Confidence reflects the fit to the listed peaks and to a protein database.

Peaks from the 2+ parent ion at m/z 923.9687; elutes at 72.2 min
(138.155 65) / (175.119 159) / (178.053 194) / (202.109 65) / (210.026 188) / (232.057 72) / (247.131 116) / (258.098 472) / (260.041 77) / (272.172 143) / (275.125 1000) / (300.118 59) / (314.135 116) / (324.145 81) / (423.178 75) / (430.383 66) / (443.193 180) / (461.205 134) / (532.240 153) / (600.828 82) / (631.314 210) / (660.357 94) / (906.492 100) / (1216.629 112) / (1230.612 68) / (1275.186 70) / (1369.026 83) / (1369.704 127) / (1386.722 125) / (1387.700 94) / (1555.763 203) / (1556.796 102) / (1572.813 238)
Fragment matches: y1 +R = 175.119; y2 +P = 272.172; y11 = 1216.629; y13 +AV = 1386.722; y14 +W = 1572.813; b2 +HH = 275.125; b3 +W = 461.205; b4 +A = 532.240; b5 +V = 631.314; y13-NH3 = 1369.704; y14-NH3 = 1555.763; b3-H2O = 443.193; a2 = 247.131; HW internal = 324.145
Suggested sequence: HHWAVSMTGVQGQRPR - 90%
Modifications: none; Chemical formula: C79H123N29O21S; Error: +3.2 ppm; Species: Leishmania tarentolae

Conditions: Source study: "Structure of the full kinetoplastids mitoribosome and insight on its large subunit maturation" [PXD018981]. Species listed for the study: Leishmania tarentolae and Trypanosoma cruzi cruzi. Peptides were generated by digestion with trypsin. The instrument in this experiment was Q Exactive; ions were fragmented by HCD.